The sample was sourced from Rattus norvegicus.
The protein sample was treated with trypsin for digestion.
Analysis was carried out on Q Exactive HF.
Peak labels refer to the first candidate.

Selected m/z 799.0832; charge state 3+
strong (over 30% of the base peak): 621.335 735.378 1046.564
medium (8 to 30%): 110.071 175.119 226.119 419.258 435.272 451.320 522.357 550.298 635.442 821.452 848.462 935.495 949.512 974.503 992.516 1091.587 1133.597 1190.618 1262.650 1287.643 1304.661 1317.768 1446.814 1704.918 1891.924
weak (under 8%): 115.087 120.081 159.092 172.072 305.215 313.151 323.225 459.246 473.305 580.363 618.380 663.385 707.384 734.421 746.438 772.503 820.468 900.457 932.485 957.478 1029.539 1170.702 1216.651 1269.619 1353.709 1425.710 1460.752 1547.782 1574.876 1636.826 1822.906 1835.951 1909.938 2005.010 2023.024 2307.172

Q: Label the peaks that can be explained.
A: 175.119 [y1 +R], 435.272 [y3 +FI], 663.385 [y5 +LD], 734.421 [y6 +A], 821.452 [y7 +S], 949.512 [y8 +Q], 1046.564 [y9 +P], 1133.597 [y10 +S], 1190.618 [y11 +G], 1304.661 [y12 +N], 1460.752 [y14 +GV], 1547.782 [y15 +S], 419.258 [b1 +(tmtpro)-N], 550.298 [b2 +M], 621.335 [b3 +A], 735.378 [b4 +N], 848.462 [b5 +L], 935.495 [b6 +S], 992.516 [b7 +G], 1091.587 [b8 +V], 1262.650 [b10 +NG], 932.485 [y8-NH3], 1029.539 [y9-NH3], 1287.643 [y12-NH3], 974.503 [b7-H2O], 707.384 [a4], 820.468 [a5], 172.072 [int NG], 226.119 [int PQ], 313.151 [int SPQ], 120.081 [immonium F], 305.215 [intact tag]

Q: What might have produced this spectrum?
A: (tmtpro)-NMANLSGVNGSPQSALDFIR (prob. 0.99)

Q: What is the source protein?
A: Glutamate receptor ionotropic, NMDA 2B (Grin2b, Q00960), residues 907 to 926.

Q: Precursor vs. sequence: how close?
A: m/z calculated: 799.0835. Resulting error: -0.4 ppm.

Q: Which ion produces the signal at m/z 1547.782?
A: The ion y15 gives the peak at m/z 1547.782; it corresponds to the last 15 residues (SGVNGSPQSALDFIR), charge 1+.